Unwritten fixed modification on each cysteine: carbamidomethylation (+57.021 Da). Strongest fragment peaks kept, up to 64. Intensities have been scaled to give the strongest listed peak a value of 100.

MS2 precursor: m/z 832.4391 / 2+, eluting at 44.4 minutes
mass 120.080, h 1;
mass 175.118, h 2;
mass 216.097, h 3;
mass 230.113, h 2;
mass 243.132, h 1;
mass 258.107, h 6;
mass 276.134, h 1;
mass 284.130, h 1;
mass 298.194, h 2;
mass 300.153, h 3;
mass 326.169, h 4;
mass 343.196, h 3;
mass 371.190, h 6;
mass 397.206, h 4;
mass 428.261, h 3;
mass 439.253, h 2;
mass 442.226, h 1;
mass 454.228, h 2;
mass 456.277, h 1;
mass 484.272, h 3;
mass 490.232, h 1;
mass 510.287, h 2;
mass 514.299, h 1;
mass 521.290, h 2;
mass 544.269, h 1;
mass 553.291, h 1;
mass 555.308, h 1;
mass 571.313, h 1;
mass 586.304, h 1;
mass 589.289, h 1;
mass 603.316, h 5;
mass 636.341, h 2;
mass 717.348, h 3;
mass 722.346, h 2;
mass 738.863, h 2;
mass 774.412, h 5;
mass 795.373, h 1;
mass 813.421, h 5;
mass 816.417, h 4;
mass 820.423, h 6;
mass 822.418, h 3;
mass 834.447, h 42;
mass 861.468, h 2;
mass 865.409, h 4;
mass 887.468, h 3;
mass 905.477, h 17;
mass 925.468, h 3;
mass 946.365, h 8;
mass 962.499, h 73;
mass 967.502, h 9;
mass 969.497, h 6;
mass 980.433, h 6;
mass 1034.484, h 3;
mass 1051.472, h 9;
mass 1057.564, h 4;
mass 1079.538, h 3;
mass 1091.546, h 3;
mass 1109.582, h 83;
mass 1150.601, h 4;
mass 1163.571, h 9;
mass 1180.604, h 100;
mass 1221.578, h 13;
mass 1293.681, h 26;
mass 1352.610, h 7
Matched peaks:
y1+: 175.118
y6+: 636.341
y8+: 834.447
y9+: 905.477
y10+: 962.499
y11+: 1109.582
y12+: 1180.604
y13+: 1293.681
b3+: 258.107
b4+: 371.190
b5+: 484.272
b6+: 555.308
y9-H2O+: 887.468
y11-H2O+: 1091.546
y12-NH3+: 1163.571
a3+: 230.113
a4+: 343.196
a5+: 456.277
int. EL: 243.132
int. AFG: 276.134
int. GEL: 300.153
Imm-F: 120.080
Suggested sequence: AGELLAFGAPTYGALGR
Reliability: 99%
Modified residues: none
Formula: C76H118N20O22
Calculated mass: 1662.8730 Da
Precursor mass error: -5.6 ppm
Bond coverage: 9 of 16
From protein: RCC1-like domain-containing protein (PPAR00522_LOCUS16651, A0A7S0VH72)
Protein positions: 152-168
Precursor neutral mass: 1662.864 Da

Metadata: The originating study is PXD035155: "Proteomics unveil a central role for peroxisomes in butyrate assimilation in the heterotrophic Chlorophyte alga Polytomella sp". Organism(s): Polytomella sp. SAG 198.80. The sample: strain: SAG 198.80; material: cells; medium: HAP medium with acetate (1 gC/L); time: exponential growth phase. The protein sample was treated with trypsin for digestion. Acquisition instrument: Q Exactive HF.